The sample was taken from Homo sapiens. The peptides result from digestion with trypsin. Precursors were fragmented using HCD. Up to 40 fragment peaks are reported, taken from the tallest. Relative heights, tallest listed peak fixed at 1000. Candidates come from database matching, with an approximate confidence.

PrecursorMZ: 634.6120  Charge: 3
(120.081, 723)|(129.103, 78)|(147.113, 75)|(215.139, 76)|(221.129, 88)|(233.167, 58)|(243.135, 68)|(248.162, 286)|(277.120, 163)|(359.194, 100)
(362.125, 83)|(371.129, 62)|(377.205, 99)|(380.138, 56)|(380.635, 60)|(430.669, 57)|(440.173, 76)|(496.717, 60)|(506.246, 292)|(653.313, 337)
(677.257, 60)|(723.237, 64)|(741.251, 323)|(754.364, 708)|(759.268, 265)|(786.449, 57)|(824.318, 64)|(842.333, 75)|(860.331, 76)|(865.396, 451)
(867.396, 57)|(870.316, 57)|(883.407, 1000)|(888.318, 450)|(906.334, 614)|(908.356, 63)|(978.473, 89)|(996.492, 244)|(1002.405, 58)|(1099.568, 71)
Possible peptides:
- EEHM[Oxidation]DTFIETFEETK [99%]
Elemental formula: C82H120N18O32S; Calculated mass: 1900.8037 Da; Mass error: +5.5 ppm; Cleavages seen: 9 of 14; From protein: Intraflagellar transport protein 74 homolog (IFT74, Q96LB3); Taxon: Homo sapiens; Residues whose order the peaks leave open: E1-T6
Peak assignments:
147.113 y1
248.162 y2
377.205 y3
506.246 y4
653.313 y5
754.364 y6
883.407 y7
996.492 y8
759.268 b6
380.138 b6 2+
906.334 b7
129.103 y1-H2O
359.194 y3-H2O
865.396 y7-H2O
978.473 y8-H2O
741.251 b6-H2O
371.129 b6-H2O 2+
842.333 b7-CH4SO
888.318 b7-H2O
215.139 internal IE-CO
243.135 internal IE
277.120 internal FE
120.081 Imm-F